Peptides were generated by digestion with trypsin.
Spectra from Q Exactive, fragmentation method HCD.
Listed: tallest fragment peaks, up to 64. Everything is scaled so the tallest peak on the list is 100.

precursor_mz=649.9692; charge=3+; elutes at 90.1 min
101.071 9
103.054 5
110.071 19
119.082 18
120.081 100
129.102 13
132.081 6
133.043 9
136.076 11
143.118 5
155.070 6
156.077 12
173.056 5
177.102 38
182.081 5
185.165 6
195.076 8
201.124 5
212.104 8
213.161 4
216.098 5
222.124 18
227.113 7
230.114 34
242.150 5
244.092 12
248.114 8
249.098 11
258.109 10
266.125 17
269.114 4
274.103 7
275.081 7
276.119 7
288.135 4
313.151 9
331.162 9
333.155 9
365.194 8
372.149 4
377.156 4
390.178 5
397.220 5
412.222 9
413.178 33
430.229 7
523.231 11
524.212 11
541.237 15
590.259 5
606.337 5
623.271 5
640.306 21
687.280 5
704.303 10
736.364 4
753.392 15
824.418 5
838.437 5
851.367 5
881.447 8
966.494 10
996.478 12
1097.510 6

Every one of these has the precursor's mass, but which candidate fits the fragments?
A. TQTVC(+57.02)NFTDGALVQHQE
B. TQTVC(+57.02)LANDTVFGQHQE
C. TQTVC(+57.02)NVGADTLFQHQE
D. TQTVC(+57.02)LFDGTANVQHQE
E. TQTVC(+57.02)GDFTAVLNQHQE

Answer: A

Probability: 0.99
Fragment assignments:
101.071 → immonium Q
110.071 → immonium H
120.081 → immonium F
133.043 → immonium C(cam)
173.056 → internal-DG
185.165 → internal-LV-CO
201.124 → internal-TV
212.104 → b2-H2O
213.161 → internal-LV
230.114 → b2
242.150 → internal-GAL
244.092 → internal-DGA
258.109 → y2-H2O
266.125 → internal-QH
274.103 → internal-TDG
275.081 → internal-C(+57.02)N
276.119 → y2
313.151 → b3-H2O
331.162 → b3
365.194 → internal-VQH
412.222 → b4-H2O
413.178 → y3
430.229 → b4
523.231 → y4-H2O
524.212 → y4-NH3
541.237 → y4
590.259 → b5
623.271 → y5-NH3
640.306 → y5
687.280 → b6-NH3
704.303 → b6
736.364 → y6-NH3
753.392 → y6
824.418 → y7
851.367 → b7
881.447 → y8
996.478 → y9
1097.510 → y10